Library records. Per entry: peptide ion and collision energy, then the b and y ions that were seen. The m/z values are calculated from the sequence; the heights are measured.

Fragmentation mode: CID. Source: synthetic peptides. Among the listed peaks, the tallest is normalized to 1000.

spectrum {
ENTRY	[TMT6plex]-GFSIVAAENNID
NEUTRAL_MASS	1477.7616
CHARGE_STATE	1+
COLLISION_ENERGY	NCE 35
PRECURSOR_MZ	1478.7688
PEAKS
1345.731(1000) b11 | 1232.647(960) b10
733.445(770) b5 | 804.482(740) b6
1004.561(620) b8 | 875.519(550) b7
634.376(510) b4 | 1118.604(370) b9
521.292(230) b3 | 434.260(50) b2
604.257(20) y5
}

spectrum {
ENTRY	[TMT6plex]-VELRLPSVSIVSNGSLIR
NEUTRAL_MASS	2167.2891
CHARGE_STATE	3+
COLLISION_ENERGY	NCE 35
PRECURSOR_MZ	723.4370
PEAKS
856.015(1000) y16++ | 997.596(676) b17++
458.281(634) b2 | 746.416(620) y7
662.414(591) b10++ | 845.484(549) y8
941.054(535) b16++ | 711.948(521) b11++
605.871(465) b9++ | 920.536(465) y17++
364.237(380) b4++ | 659.383(338) y6
812.485(310) b13++ | 1045.600(310) y10
755.464(296) b12++ | 884.512(268) b15++
1328.753(239) y13 | 840.996(211) b14++
545.341(169) y5 | 562.355(155) b8++
958.568(155) y9 | 329.239(141) b1
572.838(113) y11++ | 488.319(99) y4
512.821(99) b7++ | 616.354(99) y12++
420.779(85) b5++ | 571.365(85) b3
840.550(85) b5 | 523.304(70) y10++
664.880(70) y13++ | 799.473(70) y15++
1210.736(56) b9 | 1441.837(56) y14
288.203(42) y2 | 469.305(42) b6++
1144.668(42) y11 | 1231.700(42) y12
401.287(28) y3 | 479.788(28) y9++
1323.820(28) b10 | 373.711(14) y7++
423.246(14) y8++ | 727.466(14) b4
1123.704(14) b8 | 1422.888(14) b11
}

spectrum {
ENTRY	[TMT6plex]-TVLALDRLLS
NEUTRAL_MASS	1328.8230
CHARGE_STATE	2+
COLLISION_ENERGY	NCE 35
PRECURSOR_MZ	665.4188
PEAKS
612.898(1000) b9++ | 500.314(470) y9++
842.518(470) b6 | 488.319(440) y4
614.407(320) b4 | 556.355(260) b8++
543.370(190) b3 | 900.551(180) y8
787.467(160) y7 | 430.286(150) b2
727.492(150) b5 | 999.620(150) y9
331.218(100) b1 | 716.430(80) y6
603.346(60) y5 | 998.620(20) b7
1111.704(20) b8 | 332.218(10) y3
}

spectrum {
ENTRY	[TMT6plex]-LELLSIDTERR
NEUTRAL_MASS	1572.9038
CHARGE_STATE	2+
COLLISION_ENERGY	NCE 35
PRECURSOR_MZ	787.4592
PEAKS
1013.608(1000) b7 | 561.310(532) y4
1399.799(500) b10 | 700.403(447) b10++
1243.698(277) b9 | 698.465(255) b4
472.297(234) b2 | 585.381(192) b3
331.220(138) y2 | 1102.621(106) y9
343.254(85) b1 | 676.337(64) y5
898.581(64) b6 | 989.537(53) y8
616.336(43) y10++ | 876.453(43) y7
1114.656(32) b8 | 1231.664(32) y10
551.814(21) y9++ | 789.421(11) y6
}

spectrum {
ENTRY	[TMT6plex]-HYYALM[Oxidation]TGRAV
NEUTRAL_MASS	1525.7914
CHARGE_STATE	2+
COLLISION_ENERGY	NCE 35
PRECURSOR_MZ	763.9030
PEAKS
693.356(1000) b3 | 669.845(750) b9++
530.292(640) b2 | 1160.577(570) y10
367.229(520) b1 | 705.364(510) b10++
997.514(500) y9 | 877.477(370) b5
834.450(250) y8 | 503.294(190) y5
650.329(180) y6 | 1024.512(130) b6
402.246(90) y4 | 512.760(90) b6++
345.224(40) y3 | 439.242(40) b5++
591.794(40) b8++ | 1125.560(40) b7
499.260(30) y9++ | 1182.582(30) b8
382.210(20) y7++ | 563.284(10) b7++
}

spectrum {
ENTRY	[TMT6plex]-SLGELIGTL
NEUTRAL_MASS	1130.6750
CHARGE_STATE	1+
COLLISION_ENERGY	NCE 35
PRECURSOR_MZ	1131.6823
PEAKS
842.518(1000) b6 | 729.434(950) b5
616.350(650) b4 | 1000.588(420) b8
899.540(370) b7 | 487.308(70) b3
430.286(60) b2 | 815.487(10) y8
}

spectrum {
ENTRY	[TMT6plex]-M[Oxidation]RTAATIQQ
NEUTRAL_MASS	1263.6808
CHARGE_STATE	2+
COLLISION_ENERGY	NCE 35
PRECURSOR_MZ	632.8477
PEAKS
560.304(1000) y5 | 990.560(200) b7
495.784(100) b7++ | 1118.619(100) b8
275.135(67) y2 | 776.429(67) b5
877.476(67) b6 | 388.219(33) y3
439.242(33) b6++
}